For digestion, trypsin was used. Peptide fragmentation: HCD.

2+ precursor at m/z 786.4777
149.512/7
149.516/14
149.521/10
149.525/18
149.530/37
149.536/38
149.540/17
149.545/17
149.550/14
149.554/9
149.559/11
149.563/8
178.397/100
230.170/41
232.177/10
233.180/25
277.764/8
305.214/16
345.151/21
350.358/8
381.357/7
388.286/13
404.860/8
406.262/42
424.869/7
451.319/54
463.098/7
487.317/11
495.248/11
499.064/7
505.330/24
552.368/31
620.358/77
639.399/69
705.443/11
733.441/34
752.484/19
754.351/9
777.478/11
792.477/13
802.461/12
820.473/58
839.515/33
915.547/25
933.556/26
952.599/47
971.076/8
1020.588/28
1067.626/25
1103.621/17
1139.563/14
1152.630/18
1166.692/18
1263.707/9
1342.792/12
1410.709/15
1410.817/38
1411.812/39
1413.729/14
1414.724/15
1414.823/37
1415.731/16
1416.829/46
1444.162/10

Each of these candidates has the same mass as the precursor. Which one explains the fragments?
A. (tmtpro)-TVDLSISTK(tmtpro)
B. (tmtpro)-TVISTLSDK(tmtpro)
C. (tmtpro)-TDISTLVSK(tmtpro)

It's A: (tmtpro)-TVDLSISTK(tmtpro). Matches (b and y ions) = 15 for A, 6 for B and 3 for C.

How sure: very high
Explained peaks: 620.358 b3 | 639.399 y3 | 820.473 b5 | 451.319 y1 | 952.599 y6 | 406.262 b1 | 733.441 b4 | 839.515 y5 | 552.368 y2 | 1020.588 b7 | 933.556 b6 | 1067.626 y7 | 915.547 b6-H2O | 505.330 b2 | 752.484 y4 | 1166.692 y8 | 1103.621 b8-H2O | 305.214 whole tag | 792.477 a5 | 802.461 b5-H2O | 777.478 p-H2O 2+ | 705.443 a4 | 487.317 b2-H2O